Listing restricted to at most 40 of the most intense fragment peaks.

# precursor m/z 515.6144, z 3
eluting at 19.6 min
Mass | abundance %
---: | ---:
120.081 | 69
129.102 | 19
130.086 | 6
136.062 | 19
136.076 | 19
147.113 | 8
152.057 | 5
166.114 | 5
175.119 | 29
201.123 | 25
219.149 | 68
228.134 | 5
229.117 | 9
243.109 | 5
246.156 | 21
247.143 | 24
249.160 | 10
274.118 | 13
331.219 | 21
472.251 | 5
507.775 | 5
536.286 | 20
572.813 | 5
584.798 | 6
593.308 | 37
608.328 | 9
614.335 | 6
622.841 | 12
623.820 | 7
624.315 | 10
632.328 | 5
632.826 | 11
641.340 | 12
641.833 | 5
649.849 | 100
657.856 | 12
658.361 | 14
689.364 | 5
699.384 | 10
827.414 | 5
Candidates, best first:
#1 FVLNGAVVQNGDRR	confident, 99%
Precursor mass error: -0.4 ppm | Bond coverage: 8 of 13 | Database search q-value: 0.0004 | Precursor neutral mass: 1543.821 Da
Assigned peaks: 120.081 = immonium F; 166.114 = y2++; 175.119 = y1; 219.149 = a2; 228.134 = internal LN; 243.109 = internal QN; 247.143 = b2; 331.219 = y2; 472.251 = y8++; 507.775 = y9++; 536.286 = y10++; 584.798 = y11-NH3++; 593.308 = y11++; 641.340 = y12-NH3++; 649.849 = y12++; 699.384 = y13++; 827.414 = y7-NH3

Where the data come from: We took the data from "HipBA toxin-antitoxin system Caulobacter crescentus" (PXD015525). Origin (species): Caulobacter vibrioides NA1000. Conditions of this sample: strain: NA1000; material: cells; genotype: wild type; time: exponential phase; medium: PYE; extract: SCX fraction, IMAC phosphopeptide enrichment. The proteins underwent trypsin digestion. Tandem mass spectra were obtained on Q Exactive by means of HCD fragmentation.